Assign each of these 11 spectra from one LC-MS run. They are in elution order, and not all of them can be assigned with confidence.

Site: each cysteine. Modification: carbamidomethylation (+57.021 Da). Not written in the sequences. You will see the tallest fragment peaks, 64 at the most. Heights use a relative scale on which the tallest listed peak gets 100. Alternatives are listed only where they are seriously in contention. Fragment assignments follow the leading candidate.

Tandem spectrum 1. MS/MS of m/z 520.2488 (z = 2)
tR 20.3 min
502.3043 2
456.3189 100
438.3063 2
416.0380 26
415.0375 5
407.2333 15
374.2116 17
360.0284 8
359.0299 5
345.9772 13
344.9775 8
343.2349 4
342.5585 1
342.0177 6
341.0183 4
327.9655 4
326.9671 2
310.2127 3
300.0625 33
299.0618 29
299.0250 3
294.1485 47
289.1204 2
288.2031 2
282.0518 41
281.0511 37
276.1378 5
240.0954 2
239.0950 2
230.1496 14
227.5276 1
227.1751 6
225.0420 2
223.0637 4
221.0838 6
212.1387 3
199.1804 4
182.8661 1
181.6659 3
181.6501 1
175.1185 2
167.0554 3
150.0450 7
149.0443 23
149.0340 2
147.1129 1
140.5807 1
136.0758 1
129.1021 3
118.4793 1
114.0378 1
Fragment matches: nothing assigned
Match: no confident match
Observed mass: 1038.483 Da

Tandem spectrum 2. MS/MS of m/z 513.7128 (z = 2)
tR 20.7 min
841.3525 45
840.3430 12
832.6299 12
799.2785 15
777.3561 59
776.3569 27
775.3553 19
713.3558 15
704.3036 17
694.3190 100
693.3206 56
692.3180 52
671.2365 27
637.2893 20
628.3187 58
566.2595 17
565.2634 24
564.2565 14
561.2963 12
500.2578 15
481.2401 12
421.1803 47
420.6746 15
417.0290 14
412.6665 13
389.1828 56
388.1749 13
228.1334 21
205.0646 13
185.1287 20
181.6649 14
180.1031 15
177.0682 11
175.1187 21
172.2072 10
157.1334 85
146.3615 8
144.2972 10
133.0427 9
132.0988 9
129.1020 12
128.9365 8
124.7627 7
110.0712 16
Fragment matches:
175.1187 → y1 +R
693.3206 → y7
205.0646 → b2 +M(+15.99)G
389.1828 → y4-NH3
177.0682 → a2
Match: M(+15.99)GESAESGSR [very low]
Observed mass: 1025.411 Da

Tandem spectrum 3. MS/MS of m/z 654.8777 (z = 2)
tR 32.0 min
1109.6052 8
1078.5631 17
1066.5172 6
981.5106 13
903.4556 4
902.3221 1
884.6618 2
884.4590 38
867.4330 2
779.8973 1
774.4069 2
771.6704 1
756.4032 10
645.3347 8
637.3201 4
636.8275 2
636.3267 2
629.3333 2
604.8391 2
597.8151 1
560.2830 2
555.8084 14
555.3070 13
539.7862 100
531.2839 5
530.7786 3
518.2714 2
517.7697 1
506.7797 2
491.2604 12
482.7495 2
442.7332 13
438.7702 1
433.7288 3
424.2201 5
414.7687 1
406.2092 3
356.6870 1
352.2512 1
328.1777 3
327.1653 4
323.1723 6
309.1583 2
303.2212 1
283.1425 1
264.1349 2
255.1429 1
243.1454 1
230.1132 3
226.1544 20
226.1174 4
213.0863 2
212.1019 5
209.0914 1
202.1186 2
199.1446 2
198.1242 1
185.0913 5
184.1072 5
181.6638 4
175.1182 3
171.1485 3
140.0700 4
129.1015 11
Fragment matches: nothing assigned
Match: unknown
Observed mass: 1307.741 Da
Some peaks fit a peptide that may have been co-isolated: QTPPQTPGGTAPR [z=2] - y1 175.1182, b2 230.1132, b3 327.1653, b4 424.2201, y8 756.4032, y9 884.4590, y10 981.5106, y11 1078.5631

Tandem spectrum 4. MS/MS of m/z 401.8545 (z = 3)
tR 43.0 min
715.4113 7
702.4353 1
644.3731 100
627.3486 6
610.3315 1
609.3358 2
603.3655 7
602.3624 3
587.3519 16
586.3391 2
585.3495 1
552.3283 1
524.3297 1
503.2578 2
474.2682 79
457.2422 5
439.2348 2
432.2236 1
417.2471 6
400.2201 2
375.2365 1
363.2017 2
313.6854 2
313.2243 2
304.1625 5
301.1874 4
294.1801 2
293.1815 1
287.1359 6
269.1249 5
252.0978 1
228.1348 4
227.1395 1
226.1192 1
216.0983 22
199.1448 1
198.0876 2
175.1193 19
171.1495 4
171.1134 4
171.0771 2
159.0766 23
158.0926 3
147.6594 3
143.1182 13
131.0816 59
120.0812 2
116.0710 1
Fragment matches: nothing assigned
Match: unassigned
Observed mass: 1202.542 Da

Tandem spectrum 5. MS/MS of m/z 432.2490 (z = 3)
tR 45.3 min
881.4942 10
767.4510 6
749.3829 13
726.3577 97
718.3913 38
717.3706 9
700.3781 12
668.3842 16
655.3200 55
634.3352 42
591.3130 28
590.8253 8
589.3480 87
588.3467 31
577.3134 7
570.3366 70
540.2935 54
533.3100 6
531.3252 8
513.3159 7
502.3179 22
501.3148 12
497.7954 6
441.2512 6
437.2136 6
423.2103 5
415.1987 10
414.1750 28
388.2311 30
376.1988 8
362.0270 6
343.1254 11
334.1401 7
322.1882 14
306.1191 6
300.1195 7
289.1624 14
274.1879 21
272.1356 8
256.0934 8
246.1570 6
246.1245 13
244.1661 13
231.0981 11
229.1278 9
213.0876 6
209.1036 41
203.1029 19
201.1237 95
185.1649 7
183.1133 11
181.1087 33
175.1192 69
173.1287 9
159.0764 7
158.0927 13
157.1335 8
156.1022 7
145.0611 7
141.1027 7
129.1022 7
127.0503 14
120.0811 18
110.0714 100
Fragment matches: nothing assigned
Match: unassigned
Observed mass: 1293.725 Da

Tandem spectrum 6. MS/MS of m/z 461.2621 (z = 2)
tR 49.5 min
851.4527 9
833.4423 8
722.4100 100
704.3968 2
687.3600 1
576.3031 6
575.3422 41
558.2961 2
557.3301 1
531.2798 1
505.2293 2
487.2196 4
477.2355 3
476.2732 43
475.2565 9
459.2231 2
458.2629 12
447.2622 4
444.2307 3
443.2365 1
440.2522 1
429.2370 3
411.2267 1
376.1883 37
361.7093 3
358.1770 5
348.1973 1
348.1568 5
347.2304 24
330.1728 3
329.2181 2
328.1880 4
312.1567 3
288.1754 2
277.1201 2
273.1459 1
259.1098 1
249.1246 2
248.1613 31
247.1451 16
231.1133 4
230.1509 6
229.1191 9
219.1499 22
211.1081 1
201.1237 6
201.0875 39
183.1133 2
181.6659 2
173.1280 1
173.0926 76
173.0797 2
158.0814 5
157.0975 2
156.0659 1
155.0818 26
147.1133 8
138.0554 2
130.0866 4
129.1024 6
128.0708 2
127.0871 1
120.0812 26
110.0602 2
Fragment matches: nothing assigned
Match: unidentified
Observed mass: 920.510 Da

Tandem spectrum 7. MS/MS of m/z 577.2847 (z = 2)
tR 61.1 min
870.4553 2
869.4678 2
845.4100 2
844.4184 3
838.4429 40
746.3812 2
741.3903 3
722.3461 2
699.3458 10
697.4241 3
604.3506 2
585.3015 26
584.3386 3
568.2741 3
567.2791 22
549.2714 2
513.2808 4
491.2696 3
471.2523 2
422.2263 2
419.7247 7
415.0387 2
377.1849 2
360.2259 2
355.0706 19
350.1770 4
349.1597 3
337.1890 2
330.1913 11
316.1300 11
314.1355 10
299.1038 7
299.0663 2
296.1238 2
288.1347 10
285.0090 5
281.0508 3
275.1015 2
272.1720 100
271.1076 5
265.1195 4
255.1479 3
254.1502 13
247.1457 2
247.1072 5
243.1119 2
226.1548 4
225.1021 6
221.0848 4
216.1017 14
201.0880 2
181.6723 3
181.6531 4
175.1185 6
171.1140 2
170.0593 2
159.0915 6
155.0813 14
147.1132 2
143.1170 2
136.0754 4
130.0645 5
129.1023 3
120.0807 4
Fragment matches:
175.1185 → y1 +R
272.1720 → y2 +P
585.3015 → y5 +PTD
741.3903 → y7 +GV
838.4429 → y8 +P
419.7247 → y8²⁺
316.1300 → b2 +WE
255.1479 → y2-NH3
288.1347 → a2
155.0813 → int PG
254.1502 → int PGV
296.1238 → int PTD-H2O
314.1355 → int PTD
567.2791 → int PGVPTD
159.0915 → imm(W)
Match: WEPGVPTDPR [medium]
Observed mass: 1152.555 Da

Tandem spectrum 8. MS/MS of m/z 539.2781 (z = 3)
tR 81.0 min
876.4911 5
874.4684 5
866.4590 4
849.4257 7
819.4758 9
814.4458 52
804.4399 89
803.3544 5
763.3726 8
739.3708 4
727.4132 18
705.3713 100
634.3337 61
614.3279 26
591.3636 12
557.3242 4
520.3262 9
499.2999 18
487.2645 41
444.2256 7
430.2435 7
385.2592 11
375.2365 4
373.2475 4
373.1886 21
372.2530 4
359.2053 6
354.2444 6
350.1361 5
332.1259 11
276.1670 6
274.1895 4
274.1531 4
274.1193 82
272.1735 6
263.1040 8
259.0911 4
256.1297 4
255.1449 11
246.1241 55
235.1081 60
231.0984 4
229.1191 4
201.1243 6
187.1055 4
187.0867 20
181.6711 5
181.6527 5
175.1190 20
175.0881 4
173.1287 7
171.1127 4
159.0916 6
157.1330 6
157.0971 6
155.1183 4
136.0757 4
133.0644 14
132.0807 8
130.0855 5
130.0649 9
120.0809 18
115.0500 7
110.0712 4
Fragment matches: nothing assigned
Match: no peptide assigned
Observed mass: 1614.812 Da
Some peaks fit a peptide that may have been co-isolated: DFSLDNPIR [z=2] - y1 175.1190, b2 263.1040, b3 350.1361, y4 499.2999, y5 614.3279, y6 727.4132, y7 814.4458

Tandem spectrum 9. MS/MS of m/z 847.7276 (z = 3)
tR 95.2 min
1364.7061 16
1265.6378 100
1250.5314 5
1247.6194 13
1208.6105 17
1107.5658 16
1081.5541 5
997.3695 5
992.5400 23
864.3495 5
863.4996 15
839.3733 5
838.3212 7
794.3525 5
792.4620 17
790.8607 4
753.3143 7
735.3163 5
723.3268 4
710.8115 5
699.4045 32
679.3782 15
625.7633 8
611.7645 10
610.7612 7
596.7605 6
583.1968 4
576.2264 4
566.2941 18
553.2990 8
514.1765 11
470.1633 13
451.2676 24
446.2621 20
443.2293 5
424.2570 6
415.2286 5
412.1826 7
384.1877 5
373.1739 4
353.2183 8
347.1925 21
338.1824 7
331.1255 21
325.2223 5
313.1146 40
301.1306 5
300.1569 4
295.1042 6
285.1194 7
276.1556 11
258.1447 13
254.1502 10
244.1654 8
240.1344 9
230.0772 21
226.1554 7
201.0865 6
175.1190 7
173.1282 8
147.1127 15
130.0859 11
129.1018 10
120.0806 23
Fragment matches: nothing assigned
Match: unknown
Observed mass: 2540.161 Da
Some peaks fit a peptide that may have been co-isolated: DNTVGTDEALLDIYR [z=2] - y1 175.1190, b2 230.0772, b3 331.1255, y2 338.1824, y3 451.2676, y4 566.2941, y5 679.3782, y6 792.4620, y7 863.4996, y8 992.5400, y9 1107.5658, y10 1208.6105, y11 1265.6378, y12 1364.7061

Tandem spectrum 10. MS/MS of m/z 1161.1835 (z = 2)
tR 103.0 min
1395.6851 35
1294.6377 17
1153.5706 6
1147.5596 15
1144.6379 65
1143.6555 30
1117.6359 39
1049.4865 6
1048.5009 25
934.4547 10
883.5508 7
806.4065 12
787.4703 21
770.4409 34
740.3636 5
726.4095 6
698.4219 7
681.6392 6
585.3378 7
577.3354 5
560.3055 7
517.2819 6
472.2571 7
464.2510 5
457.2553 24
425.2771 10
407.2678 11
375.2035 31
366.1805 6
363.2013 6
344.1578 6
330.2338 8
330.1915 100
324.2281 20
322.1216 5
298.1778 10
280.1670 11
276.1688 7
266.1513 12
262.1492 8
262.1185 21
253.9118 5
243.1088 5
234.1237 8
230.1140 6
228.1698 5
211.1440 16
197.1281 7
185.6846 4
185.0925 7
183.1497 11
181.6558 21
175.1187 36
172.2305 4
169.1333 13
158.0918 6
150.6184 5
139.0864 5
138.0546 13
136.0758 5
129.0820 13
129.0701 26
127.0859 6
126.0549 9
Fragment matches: nothing assigned
Match: no reliable match
Observed mass: 2320.352 Da

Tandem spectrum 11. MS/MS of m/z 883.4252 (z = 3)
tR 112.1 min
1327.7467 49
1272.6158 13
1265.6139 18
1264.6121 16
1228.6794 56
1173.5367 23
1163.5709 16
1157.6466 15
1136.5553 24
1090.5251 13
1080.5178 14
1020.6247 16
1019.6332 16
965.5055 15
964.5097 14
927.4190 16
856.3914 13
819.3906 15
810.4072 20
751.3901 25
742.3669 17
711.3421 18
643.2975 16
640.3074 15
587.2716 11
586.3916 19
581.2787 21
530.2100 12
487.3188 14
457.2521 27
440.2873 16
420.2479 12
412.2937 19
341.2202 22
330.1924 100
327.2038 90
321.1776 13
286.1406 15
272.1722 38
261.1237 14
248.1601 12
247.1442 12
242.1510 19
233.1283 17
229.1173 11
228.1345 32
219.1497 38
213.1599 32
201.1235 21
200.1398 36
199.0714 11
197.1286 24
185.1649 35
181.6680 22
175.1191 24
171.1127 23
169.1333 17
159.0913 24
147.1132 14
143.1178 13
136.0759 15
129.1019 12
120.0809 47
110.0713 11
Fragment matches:
175.1191 → y1 +R
581.2787 → y4 +GYW
751.3901 → y6 +GL
964.5097 → y8 +NV
1136.5553 → y10 +GD
1264.6121 → y11 +Q
1080.5178 → y20-NH3²⁺
136.0759 → imm(Y)
159.0913 → imm(W)
965.5055 → y8 13C
1265.6139 → y11 13C
Match: MENPAGTVGEIWVQGDNVGLGYWR [fairly high]
PTMs: none; Matched intensity: 15%; Observed mass: 2647.254 Da; Stretches of unproven order: M1-V13, G15-D16, N17-V18, G19-L20, G21-W23

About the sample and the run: Derived from Mycobacterium tuberculosis H37Rv. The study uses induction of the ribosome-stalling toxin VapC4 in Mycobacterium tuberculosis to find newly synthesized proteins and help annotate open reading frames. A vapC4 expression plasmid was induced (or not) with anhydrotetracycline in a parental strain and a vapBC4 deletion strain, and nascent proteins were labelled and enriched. The digesting enzyme was trypsin. The instrument in this experiment was Orbitrap Eclipse.